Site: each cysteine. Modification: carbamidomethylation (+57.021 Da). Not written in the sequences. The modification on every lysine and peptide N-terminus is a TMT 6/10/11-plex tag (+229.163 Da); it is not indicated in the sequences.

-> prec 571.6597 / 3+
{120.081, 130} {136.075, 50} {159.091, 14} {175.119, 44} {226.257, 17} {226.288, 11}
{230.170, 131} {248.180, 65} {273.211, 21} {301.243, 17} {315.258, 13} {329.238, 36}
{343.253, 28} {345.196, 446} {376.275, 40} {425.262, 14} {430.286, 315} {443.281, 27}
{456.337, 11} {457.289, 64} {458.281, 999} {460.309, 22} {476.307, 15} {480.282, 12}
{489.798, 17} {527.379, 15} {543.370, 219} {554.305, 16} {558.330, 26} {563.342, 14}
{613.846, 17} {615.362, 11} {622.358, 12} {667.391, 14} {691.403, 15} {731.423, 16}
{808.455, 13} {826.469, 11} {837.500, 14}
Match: VFSQNAGLLEHLR [90%]
PTMs: only the fixed ones
Error: +0.0 ppm
Cleavages seen: 9 of 12
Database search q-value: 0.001
Protein: Zinc finger and SCAN domain-containing protein 26 (ZSCAN26, Q16670)
Precursor neutral mass: 1711.957 Da
Assigned peaks: intact tag = 230.170, imm F = 120.081, y1 = 175.119, b1 = 329.238, a1 = 301.243, y4 = 554.305, b2 = 476.307, b4 = 691.403, y7 = 837.500, b3 = 563.342, y5 = 667.391, y3 = 425.262

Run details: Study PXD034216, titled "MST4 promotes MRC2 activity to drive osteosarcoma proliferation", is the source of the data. The sample under study is from Homo sapiens. Cell pellets lysed in SDT buffer, FASP trypsin digestion, TMT 6-plex labelling, high-pH reverse-phase fractionation, nanoLC C18 separation, Orbitrap data-dependent top10 HCD acquisition in positive mode. Sample details: strain: SaOS-2; material: osteosarcoma cells; tmt mix: MST4 overexpression and empty vector control, three replicates each. Proteins were proteolysed with trypsin. Run on Orbitrap Fusion, fragmented with HCD.